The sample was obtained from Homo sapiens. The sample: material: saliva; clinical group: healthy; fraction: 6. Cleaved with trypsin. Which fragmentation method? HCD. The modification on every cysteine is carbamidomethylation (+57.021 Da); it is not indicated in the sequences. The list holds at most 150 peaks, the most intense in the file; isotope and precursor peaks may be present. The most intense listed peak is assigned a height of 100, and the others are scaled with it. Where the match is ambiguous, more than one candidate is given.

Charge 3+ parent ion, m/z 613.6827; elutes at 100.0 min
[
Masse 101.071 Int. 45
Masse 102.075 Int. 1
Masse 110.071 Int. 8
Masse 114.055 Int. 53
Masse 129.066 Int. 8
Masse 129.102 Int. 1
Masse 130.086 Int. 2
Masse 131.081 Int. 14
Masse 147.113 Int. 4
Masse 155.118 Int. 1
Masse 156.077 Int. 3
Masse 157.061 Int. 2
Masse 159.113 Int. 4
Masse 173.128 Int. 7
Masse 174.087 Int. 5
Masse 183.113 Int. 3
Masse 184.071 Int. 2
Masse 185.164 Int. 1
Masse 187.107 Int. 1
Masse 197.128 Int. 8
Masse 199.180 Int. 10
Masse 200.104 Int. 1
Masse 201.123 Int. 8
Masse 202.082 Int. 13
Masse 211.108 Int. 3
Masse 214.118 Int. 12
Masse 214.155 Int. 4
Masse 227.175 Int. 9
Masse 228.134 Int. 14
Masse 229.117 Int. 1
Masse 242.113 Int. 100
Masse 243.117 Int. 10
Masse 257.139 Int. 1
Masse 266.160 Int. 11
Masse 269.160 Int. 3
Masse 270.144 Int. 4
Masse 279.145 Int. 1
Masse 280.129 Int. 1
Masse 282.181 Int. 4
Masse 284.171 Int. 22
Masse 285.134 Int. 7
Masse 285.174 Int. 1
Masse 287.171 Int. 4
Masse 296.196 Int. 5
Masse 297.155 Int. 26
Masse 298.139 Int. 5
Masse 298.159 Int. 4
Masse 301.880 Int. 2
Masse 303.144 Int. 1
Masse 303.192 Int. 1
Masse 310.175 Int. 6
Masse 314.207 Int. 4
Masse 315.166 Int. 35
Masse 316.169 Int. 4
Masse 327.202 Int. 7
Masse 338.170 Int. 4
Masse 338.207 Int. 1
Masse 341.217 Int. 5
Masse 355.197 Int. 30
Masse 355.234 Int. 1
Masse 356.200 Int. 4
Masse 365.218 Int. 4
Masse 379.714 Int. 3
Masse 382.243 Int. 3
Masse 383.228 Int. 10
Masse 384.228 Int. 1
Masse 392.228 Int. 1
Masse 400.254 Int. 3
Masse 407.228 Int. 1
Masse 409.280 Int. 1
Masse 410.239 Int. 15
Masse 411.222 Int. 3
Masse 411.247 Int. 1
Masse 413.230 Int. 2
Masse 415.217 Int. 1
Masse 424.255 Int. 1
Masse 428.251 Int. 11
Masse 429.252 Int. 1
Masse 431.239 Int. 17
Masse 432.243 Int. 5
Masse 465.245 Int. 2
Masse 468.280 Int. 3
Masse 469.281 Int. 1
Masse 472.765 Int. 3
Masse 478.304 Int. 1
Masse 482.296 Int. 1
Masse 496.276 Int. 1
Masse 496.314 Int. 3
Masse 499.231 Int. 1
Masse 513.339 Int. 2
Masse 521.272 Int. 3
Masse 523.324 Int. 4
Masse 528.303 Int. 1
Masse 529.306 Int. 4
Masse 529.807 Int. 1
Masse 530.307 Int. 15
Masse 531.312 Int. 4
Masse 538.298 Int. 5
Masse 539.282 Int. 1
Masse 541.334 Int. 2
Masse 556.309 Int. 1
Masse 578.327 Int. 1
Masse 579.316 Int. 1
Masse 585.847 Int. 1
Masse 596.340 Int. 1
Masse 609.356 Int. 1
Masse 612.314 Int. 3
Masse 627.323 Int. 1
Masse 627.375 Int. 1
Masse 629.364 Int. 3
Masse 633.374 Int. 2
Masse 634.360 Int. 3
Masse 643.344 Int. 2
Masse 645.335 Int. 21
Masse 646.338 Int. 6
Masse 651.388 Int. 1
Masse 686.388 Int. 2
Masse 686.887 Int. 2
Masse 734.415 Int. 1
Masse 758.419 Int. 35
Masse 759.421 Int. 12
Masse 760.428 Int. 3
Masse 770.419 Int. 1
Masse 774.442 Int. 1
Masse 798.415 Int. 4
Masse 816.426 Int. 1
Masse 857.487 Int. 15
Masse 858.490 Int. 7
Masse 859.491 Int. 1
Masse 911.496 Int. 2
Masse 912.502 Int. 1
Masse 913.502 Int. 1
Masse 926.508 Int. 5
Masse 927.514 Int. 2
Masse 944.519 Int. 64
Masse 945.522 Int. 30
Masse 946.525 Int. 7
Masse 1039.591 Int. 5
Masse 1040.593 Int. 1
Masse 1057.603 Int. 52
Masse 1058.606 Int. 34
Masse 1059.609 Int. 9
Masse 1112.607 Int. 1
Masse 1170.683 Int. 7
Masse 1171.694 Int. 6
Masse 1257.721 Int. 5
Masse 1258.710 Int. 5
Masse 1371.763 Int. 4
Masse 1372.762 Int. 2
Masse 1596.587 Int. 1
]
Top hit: [+42.0106]-AQLLNSILSVIDVFHK
Confidence in the match: firm, 99%
Chemical formula: C85H139N21O24; Calculated monoisotopic mass: 1838.0302 Da; Share of listed intensity explained: 83%; Backbone bonds with an ion: 15 of 15; Protein: Repetin (RPTN, Q6XPR3); Residues: 2-17; Observed mass: 1838.026 Da
Annotated peaks: b2 242.11 | y8 944.52 | b1 114.06 | y9 1057.60 | imm Q 101.07 | y6 758.42 | LNS internal 315.17 | y9 13C 1058.61 | b3 355.20 | y8 13C 945.52 | LNS-H2O internal 297.16 | y2 284.17 | y5 645.34 | y3 431.24 | y7 857.49 | y4 530.31 | LN internal 228.13 | NS internal 202.08 | y6 13C 759.42 | a2 214.12 | LLNS internal 428.25 | y2-H2O 266.16 | b2 13C 243.12 | LL-CO internal 199.18 | LL internal 227.18 | y9 13C2 1059.61 | imm H 110.07 | SI internal 201.12 | y8 13C2 946.53 | FH internal 285.13 | y7 13C 858.49 | SI-CO internal 173.13 | a3 327.20 | y10 1170.68 | y5 13C 646.34 | y10 13C 1171.69 | y11 1257.72 | y8-H2O 926.51 | LLN internal 341.22 | NS-CO internal 174.09 | y9-H2O 1039.59 | y3 13C 432.24 | SIL-H2O internal 296.20 | y12 1371.76 | SIL internal 314.21 | y4 13C 531.31 | LNS-H2O internal 13C 298.16 | LNS internal 13C 316.17 | y1 147.11 | SV-CO internal 159.11 | b3-NH3 338.17 | y9²⁺ 529.31 | b3 13C 356.20 | b4 468.28 | SI-H2O internal 183.11 | y6 13C2 760.43 | y6²⁺ 379.71 | y8²⁺ 472.77 | y11²⁺ 629.36 | NS-H2O internal 184.07 | y12 13C 1372.76 | y3-H2O 413.23 | y8-H2O 13C 927.51 | y12²⁺ 686.39 | y12²⁺ 13C 686.89 | y1-NH3 130.09 | y9-H2O 13C 1040.59 | y7 13C2 859.49 | DVFH internal 499.23 | LLNS internal 13C 429.25 | imm Q 13C 102.08 | y9²⁺ 13C 529.81 | SV internal 187.11 | y5-H2O 627.32 | y1-H2O 129.10 | QLL internal 355.23 | FH-CO internal 257.14 | b4 13C 469.28 | y2 13C 285.17 | y13-NH3²⁺ 734.42 | ID internal 229.12 | y10²⁺ 585.85 | SVID internal 415.22